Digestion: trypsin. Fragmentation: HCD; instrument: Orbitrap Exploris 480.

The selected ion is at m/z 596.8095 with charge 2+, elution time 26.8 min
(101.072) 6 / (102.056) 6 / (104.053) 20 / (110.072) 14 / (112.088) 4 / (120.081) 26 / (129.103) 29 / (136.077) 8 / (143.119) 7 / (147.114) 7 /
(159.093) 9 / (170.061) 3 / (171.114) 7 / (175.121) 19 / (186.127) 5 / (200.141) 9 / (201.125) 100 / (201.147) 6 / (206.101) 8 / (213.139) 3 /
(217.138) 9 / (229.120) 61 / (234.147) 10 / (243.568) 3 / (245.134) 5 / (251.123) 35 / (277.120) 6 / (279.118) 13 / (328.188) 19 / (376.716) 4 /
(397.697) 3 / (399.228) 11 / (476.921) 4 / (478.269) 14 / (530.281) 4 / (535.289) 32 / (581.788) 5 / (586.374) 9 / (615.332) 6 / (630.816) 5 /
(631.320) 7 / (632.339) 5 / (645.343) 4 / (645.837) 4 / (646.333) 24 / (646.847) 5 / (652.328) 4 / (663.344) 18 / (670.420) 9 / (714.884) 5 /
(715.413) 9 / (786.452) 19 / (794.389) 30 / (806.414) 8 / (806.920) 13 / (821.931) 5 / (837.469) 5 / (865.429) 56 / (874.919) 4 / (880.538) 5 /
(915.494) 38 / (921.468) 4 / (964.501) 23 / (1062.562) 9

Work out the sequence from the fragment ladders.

Precursor neutral mass is 1191.604 Da (m/z 596.8095, charge state 2+).

y ladder, read from the C-terminal end, beginning with water plus a proton (19.018):
y1 147.114: +128.096 = K
y2 234.147: +87.033 = S
y4 478.269: +244.122 = possibly F + P, or L/I + M (order not shown)
y5 535.289: +57.020 = G
y6 663.344: +128.055 = Q
y7 794.389: +131.045 = M
y8 865.429: +71.040 = A
y9 964.501: +99.072 = V
How far from the last y ion to MH+? 228.11 = possibly D + L/I, or E + V, or M + P (order not shown)

Here is the b series, read from the N-terminus and starting from a proton (1.007):
b2 229.120: +228.113 = possibly D + L/I, or E + V, or M + P (order not shown)
b3 328.188: +99.068 = V
b4 399.228: +71.040 = A

These singly charged ions give only part of the sequence: (228.113 Da)VAMQG(244.122 Da)SK.

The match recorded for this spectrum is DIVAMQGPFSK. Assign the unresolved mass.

228.113 Da is DI, whose residues add up to 228.111.
244.122 Da is PF, whose residues add up to 244.121.
Calculated mass 1191.596 Da; observed 1191.604 Da.

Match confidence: very strong, 99%
Peak annotations:
immonium Q	101.072
immonium M	104.053
immonium F	120.081
y1-H2O	129.103
int VA-CO	143.119
y1	147.114
int VA	171.114
a2	201.125
b2	229.120
y2	234.147
b3	328.188
y7++	397.697
b4	399.228
y4	478.269
y10-H2O++	530.281
y5	535.289
y6-H2O	645.343
y6-NH3	646.333
y6	663.344
y7	794.389
y8	865.429
y9	964.501
Probably mixed in: MFEAEANLIR, 2+, precursor 597.31. Ions: y1 175.121, b2 279.118, y5 586.374, y6 715.413, y7 786.452, y8 915.494, y9 1062.562